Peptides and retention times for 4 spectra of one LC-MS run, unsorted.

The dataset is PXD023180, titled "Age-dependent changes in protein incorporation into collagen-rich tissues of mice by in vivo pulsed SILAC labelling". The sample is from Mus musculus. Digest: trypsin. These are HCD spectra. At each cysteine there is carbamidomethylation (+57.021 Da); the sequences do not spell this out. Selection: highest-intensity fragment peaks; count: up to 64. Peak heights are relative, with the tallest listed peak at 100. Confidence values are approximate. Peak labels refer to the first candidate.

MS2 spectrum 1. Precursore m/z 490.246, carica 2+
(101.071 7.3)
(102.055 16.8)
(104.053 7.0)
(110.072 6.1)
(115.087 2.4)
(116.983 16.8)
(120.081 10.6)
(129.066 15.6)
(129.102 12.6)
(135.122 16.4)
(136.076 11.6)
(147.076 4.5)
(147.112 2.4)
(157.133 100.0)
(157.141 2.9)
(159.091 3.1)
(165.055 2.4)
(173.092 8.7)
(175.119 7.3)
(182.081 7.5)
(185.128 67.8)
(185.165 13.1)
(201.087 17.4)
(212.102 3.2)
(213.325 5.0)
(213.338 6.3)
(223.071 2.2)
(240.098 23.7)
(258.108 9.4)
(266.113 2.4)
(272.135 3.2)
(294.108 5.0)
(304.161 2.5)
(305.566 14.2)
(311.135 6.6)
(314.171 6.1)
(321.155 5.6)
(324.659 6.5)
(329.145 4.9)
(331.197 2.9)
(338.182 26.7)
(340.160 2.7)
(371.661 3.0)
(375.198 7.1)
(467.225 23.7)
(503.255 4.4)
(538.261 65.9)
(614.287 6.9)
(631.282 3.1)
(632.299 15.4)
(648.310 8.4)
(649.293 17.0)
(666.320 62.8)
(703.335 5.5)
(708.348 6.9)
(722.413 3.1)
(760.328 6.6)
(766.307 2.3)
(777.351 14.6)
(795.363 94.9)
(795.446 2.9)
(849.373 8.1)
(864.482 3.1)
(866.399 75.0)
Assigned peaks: 182.081 = y1 +Y, 338.182 = y2 +R, 467.225 = y3 +E, 538.261 = y4 +A, 666.320 = y5 +Q, 795.363 = y6 +E, 866.399 = y7 +A, 185.128 = b2 +LA, 314.171 = b3 +E, 321.155 = y2-NH3, 648.310 = y5-H2O, 649.293 = y5-NH3, 324.659 = y5-H2O^2+, 777.351 = y6-H2O, 849.373 = y7-NH3, 157.133 = a2, 173.092 = AE-CO internal, 201.087 = AE internal, 240.098 = EQ-H2O internal, 258.108 = EQ internal, 311.135 = AEQ-H2O internal, 329.145 = AEQ internal, 101.071 = imm. Q, 102.055 = imm. E, 136.076 = imm. Y
Match: LAEQAERY
Posterior probability: 0.99
Next best: -
Elution time: 27.2 minutes

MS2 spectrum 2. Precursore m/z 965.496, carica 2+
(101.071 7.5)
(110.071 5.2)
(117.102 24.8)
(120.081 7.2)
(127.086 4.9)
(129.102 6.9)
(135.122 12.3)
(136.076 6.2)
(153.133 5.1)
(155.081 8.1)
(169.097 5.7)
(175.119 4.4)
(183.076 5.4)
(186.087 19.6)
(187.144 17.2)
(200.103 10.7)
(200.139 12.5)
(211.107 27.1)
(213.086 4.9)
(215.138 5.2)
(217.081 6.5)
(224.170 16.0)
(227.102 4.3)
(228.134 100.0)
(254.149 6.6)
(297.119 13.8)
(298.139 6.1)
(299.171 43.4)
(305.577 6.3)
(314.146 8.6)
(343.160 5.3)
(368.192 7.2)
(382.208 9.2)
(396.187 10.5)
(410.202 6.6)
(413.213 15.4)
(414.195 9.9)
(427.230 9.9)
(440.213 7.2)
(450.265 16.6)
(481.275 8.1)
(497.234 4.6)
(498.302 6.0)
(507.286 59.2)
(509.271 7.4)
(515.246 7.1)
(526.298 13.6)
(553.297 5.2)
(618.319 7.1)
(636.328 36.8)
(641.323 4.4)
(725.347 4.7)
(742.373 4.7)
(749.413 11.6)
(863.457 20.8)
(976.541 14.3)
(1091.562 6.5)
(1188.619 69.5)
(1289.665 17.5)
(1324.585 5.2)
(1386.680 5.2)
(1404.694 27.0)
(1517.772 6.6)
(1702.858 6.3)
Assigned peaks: 153.133 = y1 +K(+6.02), 224.170 = y2 +A, 450.265 = y4 +PE, 507.286 = y5 +G, 636.328 = y6 +E, 749.413 = y7 +I, 863.457 = y8 +N, 976.541 = y9 +I, 1091.562 = y10 +D, 1188.619 = y11 +P, 1289.665 = y12 +T, 1404.694 = y13 +D, 1517.772 = y14 +L, 1702.858 = y16 +AN, 228.134 = b2 +VQ, 299.171 = b3 +A, 413.213 = b4 +N, 526.298 = b5 +L, 641.323 = b6 +D, 742.373 = b7 +T, 135.122 = y1-H2O, 618.319 = y6-H2O, 1386.680 = y13-H2O, 211.107 = b2-NH3, 396.187 = b4-NH3, 509.271 = b5-NH3, 725.347 = b7-NH3, 200.139 = a2, 498.302 = a5, 127.086 = GP-CO internal, 155.081 = GP internal, 186.087 = AN internal, 200.103 = QA internal, 213.086 = PD internal, 217.081 = DT internal, 227.102 = PE internal, 298.139 = PEA internal, 314.146 = QAN internal, 343.160 = NLD internal, 414.195 = ANLD internal, 427.230 = QANL internal, 440.213 = PDIN internal, 553.297 = PDINI internal, 101.071 = imm. Q
Match: VQANLDTPDINIEGPEAK(+6.02)
Posterior probability: 0.99
Next best: -
Elution time: 47.5 minutes

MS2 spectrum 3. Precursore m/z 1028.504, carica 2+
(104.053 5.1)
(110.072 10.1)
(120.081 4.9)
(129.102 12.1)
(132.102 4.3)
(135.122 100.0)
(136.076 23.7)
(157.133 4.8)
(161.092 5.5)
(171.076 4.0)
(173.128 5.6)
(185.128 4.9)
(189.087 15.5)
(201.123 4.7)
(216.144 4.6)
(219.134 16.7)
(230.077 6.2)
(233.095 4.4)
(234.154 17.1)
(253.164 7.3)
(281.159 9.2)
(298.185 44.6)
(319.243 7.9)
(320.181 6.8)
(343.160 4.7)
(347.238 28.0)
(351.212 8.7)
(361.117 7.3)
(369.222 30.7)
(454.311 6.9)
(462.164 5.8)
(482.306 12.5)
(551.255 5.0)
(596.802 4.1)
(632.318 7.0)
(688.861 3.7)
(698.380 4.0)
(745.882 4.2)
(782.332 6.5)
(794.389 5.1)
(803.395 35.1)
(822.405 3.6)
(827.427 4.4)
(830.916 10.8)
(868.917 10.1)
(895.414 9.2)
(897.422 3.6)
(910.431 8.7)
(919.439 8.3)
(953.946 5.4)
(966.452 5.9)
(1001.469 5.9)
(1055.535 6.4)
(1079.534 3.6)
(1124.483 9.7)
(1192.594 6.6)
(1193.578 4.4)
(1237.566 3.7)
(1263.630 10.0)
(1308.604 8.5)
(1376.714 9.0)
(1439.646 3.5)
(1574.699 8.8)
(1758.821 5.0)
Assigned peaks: 132.102 = y1 +I, 219.134 = y2 +S, 320.181 = y3 +T, 1001.469 = y9, 1574.699 = y14, 1758.821 = y16 +AI, 298.185 = b2 +YK(+6.02), 369.222 = b3 +A, 482.306 = b4 +I, 698.380 = b6 +SE, 827.427 = b7 +E, 1055.535 = b9 +LD, 1192.594 = b10 +H, 596.802 = b10^2+, 1263.630 = b11 +A, 632.318 = b11^2+, 1376.714 = b12 +L, 688.861 = b12^2+, 745.882 = b13^2+ +N, 803.395 = b14^2+ +D, 868.917 = b15^2+ +M, 919.439 = b16^2+ +T, 201.123 = y2-H2O, 281.159 = b2-NH3, 351.212 = b3-H2O, 794.389 = b14-H2O^2+, 910.431 = b16-H2O^2+, 953.946 = b17-H2O^2+, 454.311 = a4, 157.133 = AI-CO internal, 161.092 = TS-CO internal, 171.076 = TS-H2O internal, 185.128 = AI internal, 189.087 = TS internal, 230.077 = ND internal, 233.095 = MT internal, 319.243 = K(+6.02)AI internal, 343.160 = LND internal, 361.117 = NDM internal, 462.164 = NDMT internal, 104.053 = imm. M, 110.072 = imm. H, 136.076 = imm. Y
Match: YK(+6.02)AISEELDHALNDMTSI
Posterior probability: 0.99
Next best: -
Elution time: 58.0 minutes

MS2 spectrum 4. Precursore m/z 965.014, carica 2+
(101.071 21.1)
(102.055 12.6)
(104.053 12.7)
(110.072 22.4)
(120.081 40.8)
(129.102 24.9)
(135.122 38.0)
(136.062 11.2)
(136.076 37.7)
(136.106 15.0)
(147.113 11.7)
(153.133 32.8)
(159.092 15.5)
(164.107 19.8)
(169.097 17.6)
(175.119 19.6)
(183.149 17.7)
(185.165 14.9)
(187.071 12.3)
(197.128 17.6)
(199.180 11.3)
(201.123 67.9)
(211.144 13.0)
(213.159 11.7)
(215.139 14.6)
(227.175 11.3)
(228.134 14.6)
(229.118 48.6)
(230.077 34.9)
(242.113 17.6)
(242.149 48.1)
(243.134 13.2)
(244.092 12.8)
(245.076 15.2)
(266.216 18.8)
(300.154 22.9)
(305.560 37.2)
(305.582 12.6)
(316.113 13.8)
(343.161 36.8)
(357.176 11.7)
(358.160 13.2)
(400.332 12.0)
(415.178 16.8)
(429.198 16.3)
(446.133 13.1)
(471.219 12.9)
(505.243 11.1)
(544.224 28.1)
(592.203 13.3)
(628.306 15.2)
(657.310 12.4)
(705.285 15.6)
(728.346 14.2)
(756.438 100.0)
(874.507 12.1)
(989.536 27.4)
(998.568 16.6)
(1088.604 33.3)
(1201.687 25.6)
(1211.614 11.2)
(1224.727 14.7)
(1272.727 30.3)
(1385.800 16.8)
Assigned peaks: 153.133 = y1 +K(+6.02), 266.216 = y2 +L, 400.332 = y3 +K(+6.02), 874.507 = y7, 989.536 = y8 +D, 1088.604 = y9 +V, 1201.687 = y10 +L, 1272.727 = y11 +A, 1385.800 = y12 +L, 229.118 = b2 +DL, 300.154 = b3 +A, 415.178 = b4 +D, 544.224 = b5 +E, 657.310 = b6 +L, 728.346 = b7 +A, 135.122 = y1-H2O, 136.106 = y1-NH3, 201.123 = a2, 316.113 = ADE internal, 358.160 = DEL internal, 429.198 = LADE internal, 102.055 = imm. E, 104.053 = imm. M
Match: DLADELALVDVMEDK(+6.02)LK(+6.02)
Posterior probability: 0.99
Next best: -
Elution time: 70.3 minutes